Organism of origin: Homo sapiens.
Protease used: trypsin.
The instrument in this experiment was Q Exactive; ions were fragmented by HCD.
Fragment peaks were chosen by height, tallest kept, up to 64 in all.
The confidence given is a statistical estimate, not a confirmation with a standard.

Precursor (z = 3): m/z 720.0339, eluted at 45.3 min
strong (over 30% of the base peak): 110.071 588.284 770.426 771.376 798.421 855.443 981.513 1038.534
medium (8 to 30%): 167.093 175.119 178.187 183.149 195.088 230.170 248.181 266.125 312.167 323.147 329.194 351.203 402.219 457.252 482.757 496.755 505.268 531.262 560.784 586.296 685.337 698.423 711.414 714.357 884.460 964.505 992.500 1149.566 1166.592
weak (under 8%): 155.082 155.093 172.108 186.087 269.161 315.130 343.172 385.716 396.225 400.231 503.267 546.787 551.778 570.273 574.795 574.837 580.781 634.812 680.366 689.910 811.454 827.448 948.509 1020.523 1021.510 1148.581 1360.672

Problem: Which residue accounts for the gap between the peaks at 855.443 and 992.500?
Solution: The residue mass of histidine (H) is 137.059, which matches the gap of 137.057.

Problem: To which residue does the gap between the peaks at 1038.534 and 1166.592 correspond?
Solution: The gap amounts to 128.058; the matching residue is glutamine (Q) at residue mass 128.059.

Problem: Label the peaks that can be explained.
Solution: immonium H 110.071, internal GP 155.082, internal GH-CO 167.093, y1 175.119, internal QG 186.087, internal GH 195.088, tag ion 230.170, internal HQ 266.125, y3-NH3 312.167, internal GQE 315.130, internal GHQ 323.147, y3 329.194, internal QGPI 396.225, y4 400.231, b2 402.219, y5 457.252, b8++ 496.755, a3 503.267, b3 531.262, b9-H2O++ 551.778, b9++ 560.784, b4-H2O 570.273, y12-H2O++ 574.795, b10-NH3++ 580.781, y6 586.296, b4 588.284, b5 685.337, y7 714.357, a6 770.426, y8 771.376, b6 798.421, a7 827.448, b7 855.443, y9 884.460, a8 964.505, y10 981.513, b8 992.500, y11-H2O 1020.523, y11-NH3 1021.510, y11 1038.534, y12-H2O 1148.581, y12-NH3 1149.566, y12 1166.592, y14 1360.672

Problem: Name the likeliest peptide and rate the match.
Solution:
* [TMT6plex]-GDEGPIGHQGPIGQEGAPGR, probability 0.99

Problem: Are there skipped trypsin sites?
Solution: None were missed.

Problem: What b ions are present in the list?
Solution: b2, b3, b4, b5, b6, b7, b8 and b9.